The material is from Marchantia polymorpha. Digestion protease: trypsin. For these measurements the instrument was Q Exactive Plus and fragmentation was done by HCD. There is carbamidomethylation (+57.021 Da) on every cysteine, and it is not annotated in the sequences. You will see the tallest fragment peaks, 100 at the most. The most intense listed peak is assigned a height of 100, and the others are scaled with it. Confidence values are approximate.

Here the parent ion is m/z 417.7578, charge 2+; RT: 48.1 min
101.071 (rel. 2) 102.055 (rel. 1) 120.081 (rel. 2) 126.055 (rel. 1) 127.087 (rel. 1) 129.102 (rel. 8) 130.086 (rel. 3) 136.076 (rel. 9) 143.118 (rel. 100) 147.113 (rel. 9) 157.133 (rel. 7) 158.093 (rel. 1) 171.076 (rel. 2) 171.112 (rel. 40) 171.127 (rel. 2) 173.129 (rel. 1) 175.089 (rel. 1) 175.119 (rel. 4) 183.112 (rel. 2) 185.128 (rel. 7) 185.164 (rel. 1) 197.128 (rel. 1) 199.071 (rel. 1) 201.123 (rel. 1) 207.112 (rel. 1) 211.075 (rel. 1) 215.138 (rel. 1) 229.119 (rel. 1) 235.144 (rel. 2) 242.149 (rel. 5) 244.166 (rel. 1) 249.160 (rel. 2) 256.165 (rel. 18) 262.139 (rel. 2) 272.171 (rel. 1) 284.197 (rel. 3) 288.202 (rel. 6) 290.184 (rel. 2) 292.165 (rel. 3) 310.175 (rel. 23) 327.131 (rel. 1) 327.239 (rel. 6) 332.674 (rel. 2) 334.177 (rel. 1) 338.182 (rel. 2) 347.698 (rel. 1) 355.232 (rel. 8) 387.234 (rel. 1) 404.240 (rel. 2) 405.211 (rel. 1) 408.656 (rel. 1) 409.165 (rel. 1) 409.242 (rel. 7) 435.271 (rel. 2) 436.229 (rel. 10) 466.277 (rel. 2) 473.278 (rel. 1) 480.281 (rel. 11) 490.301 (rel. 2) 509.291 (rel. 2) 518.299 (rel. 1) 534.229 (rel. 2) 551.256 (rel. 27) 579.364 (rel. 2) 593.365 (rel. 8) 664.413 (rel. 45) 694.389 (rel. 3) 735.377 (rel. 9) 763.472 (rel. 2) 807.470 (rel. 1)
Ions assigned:
ion	m/z
y1 +K	147.113
y2 +Y	310.175
y3 +V	409.242
y4 +A	480.281
y5 +L	593.365
y7 +VA	763.472
b2 +AV	171.112
b3 +A	242.149
b4 +L	355.232
y1-H2O	129.102
y1-NH3	130.086
y2-H2O	292.165
a2	143.118
a4	327.239
internal AL-CO	157.133
internal AL	185.128
internal ALA	256.165
internal VAL	284.197
internal AVY	334.177
imm Y	136.076
Peptide call: AVALAVYK 99%
PTMs: none; Chemical formula: C40H67N9O10; Calculated monoisotopic mass: 833.5011 Da; Explained intensity: 62%; Cleavages seen: 7 of 7; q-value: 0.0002; Source protein: argininosuccinate lyase (AXG93_1923s1120, A0A176VFI1); Protein positions: 455-462; Organism: Marchantia polymorpha; Precursor neutral mass: 833.501 Da; Order not shown by the fragments: none